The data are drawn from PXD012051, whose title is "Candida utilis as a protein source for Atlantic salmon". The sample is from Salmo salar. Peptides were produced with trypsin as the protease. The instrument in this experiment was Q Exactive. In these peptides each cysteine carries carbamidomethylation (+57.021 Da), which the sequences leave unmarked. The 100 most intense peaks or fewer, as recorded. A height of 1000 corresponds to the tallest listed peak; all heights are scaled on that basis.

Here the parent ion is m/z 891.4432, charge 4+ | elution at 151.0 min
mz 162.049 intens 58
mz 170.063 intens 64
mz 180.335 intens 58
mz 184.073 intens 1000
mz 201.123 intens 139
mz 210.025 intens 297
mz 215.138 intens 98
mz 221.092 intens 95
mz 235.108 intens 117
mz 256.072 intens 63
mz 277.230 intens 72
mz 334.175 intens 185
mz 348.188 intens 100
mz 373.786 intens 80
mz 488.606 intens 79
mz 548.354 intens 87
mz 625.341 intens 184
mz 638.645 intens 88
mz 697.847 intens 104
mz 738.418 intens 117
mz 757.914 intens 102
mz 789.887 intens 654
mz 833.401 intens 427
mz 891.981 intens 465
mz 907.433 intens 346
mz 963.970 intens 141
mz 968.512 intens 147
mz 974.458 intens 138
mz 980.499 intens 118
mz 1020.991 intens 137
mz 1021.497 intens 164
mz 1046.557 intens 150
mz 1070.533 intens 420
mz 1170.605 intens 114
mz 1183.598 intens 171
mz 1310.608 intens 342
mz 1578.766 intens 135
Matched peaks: 789.887 = y14++ | 833.401 = y15++ | 1070.533 = y19++ | 1310.608 = b12 | 334.175 = b3 | 625.341 = y5 | 1021.497 = y18++ 13C | 201.123 = LS internal | 1020.991 = y18++ | 1578.766 = y14 | 738.418 = y6 | 235.108 = SF internal | 1170.605 = y10 | 697.847 = y12++ | 221.092 = b2
Ranked matches:
#1 YGILSFASEVNEIVDIFSPSSHSDMVLHNLNK: 90%
Mods: none
Elemental formula: C159H244N40O51S
Precursor error: -0.4 ppm
Backbone bonds with an ion: 11 of 31
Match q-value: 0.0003
From protein: C3/C5 convertase (LOC106569366, A0ABM3CUK0)
Measured neutral mass: 3561.744 Da